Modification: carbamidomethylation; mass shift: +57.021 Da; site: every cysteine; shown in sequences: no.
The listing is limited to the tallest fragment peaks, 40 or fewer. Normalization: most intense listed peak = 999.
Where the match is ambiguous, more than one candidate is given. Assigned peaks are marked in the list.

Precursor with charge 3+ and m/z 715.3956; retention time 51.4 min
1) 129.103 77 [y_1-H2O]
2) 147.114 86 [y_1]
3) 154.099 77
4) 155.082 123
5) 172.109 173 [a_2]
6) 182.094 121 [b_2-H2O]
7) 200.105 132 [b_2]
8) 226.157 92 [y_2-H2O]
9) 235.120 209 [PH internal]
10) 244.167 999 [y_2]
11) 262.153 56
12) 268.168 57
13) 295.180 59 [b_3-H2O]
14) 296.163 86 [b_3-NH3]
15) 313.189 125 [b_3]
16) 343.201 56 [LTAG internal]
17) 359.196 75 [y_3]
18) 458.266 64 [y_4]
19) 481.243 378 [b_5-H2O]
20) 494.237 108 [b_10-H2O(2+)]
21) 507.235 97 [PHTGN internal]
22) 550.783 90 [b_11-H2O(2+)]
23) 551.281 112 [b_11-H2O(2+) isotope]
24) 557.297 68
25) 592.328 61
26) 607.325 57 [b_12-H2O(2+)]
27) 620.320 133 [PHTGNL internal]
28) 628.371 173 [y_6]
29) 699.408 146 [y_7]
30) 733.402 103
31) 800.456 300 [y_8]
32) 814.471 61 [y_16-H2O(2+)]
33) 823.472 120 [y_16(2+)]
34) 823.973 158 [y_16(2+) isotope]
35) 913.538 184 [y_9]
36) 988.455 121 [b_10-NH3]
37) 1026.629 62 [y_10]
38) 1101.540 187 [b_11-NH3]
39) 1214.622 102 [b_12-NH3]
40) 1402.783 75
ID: QAIADPHTGNLLLTAGIVDPK, confident
Error: +0.6 ppm | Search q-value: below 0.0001 | From protein: Protein 4.1 homolog isoform X1 (LOC113494423, A0A7E5VJS5) | Residues: 1511-1531 | Measured neutral mass: 2143.165 Da | Residues the ladder does not order: Q1-A2, A4-D5, P6-L11, G16-I17

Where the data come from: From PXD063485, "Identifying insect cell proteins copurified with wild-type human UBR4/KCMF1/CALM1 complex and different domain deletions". The sample comes from Trichoplusia ni. Sample details: strain: High Five cells; material: purified recombinant human UBR4/KCMF1/CALM1 complex with copurified insect proteins; extract: HisTrap affinity and size-exclusion purification. Peptides were generated by digestion with trypsin. Mass spectrometer Orbitrap Exploris 480, fragmentation HCD.